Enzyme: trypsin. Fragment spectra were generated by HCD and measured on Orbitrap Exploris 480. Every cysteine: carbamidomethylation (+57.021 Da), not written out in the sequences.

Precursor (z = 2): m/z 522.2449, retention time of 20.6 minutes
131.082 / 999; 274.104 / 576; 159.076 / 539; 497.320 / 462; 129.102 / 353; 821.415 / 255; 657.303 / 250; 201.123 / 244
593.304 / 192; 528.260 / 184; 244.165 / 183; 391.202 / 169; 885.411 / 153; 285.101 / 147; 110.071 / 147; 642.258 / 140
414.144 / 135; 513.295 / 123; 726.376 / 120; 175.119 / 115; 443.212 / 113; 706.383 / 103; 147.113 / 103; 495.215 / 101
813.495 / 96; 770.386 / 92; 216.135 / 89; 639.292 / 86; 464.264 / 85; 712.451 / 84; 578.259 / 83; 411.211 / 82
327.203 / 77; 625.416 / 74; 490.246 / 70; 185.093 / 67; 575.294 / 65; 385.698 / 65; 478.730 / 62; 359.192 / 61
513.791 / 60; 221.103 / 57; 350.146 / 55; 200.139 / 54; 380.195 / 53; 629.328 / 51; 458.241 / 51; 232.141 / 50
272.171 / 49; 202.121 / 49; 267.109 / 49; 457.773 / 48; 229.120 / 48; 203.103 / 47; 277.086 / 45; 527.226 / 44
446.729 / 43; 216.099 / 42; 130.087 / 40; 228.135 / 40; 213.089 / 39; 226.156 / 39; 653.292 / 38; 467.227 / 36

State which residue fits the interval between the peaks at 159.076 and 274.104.
Taking the difference yields 115.028, in agreement with aspartate (D), residue mass 115.027.

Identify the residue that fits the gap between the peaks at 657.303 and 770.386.
Gap 113.083: leucine or isoleucine (L/I), residue mass 113.084.

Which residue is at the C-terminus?
Residue: lysine (K).

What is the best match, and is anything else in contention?
SADIEHM[Oxidation]PK
Conf.: confident, 99%

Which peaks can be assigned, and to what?
110.071 → imm H
129.102 → y1-H2O
130.087 → y1-NH3
131.082 → a2
147.113 → y1
159.076 → b2
201.123 → DI-CO internal
226.156 → y2-H2O
229.120 → DI internal
244.165 → y2
267.109 → EH internal
274.104 → b3
285.101 → HM[Oxidation] internal
327.203 → y3-CH4SO
380.195 → IEH internal
385.698 → y6++
391.202 → y3
411.211 → y7-CH4SO++
414.144 → EHM[Oxidation] internal
443.212 → y7++
446.729 → y8-CH4SO++
464.264 → y4-CH4SO
478.730 → y8++
490.246 → precursor-CH4SO++
527.226 → IEHM[Oxidation] internal
528.260 → y4
593.304 → y5-CH4SO
639.292 → y5-H2O
653.292 → b6
657.303 → y5
770.386 → y6
821.415 → y7-CH4SO
885.411 → y7

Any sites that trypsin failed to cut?
None present.

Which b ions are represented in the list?
b2, b3 and b6.

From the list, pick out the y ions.
y1, y2, y3, y4, y5, y6, y7 and y8.